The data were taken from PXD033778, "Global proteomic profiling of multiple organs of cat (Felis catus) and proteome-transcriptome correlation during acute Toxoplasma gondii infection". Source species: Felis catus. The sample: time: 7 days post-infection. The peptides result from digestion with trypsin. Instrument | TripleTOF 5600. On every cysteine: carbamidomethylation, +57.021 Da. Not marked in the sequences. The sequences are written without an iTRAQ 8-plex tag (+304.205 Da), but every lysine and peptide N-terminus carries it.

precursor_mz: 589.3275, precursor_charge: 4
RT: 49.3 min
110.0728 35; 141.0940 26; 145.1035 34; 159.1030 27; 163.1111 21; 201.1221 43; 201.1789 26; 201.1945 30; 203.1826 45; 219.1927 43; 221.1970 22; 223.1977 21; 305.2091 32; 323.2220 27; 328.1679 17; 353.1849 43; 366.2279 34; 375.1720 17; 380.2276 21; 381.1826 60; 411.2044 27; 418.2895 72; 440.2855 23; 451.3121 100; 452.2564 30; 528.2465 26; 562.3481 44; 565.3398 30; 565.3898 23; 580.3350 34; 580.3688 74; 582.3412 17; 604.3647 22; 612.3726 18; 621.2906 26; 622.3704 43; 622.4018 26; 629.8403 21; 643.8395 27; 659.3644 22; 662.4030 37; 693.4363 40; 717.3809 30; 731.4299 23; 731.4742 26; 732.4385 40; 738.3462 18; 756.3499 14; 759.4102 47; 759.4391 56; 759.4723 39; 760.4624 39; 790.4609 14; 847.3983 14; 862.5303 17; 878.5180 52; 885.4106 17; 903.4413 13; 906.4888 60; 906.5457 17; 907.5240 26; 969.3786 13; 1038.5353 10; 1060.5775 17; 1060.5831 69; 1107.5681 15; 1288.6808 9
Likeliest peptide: LFGHFPGPEFLDIEK
Confidence in the match: confident
Elemental formula: C99[13C]14H168N24[15N]2O28; Calculated mass: 2353.2932 Da; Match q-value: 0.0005; Protein: Rho GTPase activating protein 12 (ARHGAP12, A0ABI7Z8C5); Protein positions: 174-188; Precursor neutral mass: 2353.281 Da
Fragment annotation: 110.07 immonium H, 305.21 cleaved tag, 380.23 b4 2+, 418.29 b1, 451.31 y1, 562.35 y2-H2O, 580.37 y2, 604.36 b3-H2O, 622.37 b3, 643.84 b9 2+, 693.44 y3, 717.38 b10 2+, 759.44 b4, 790.46 y4-H2O, 906.49 b5, 1060.58 b7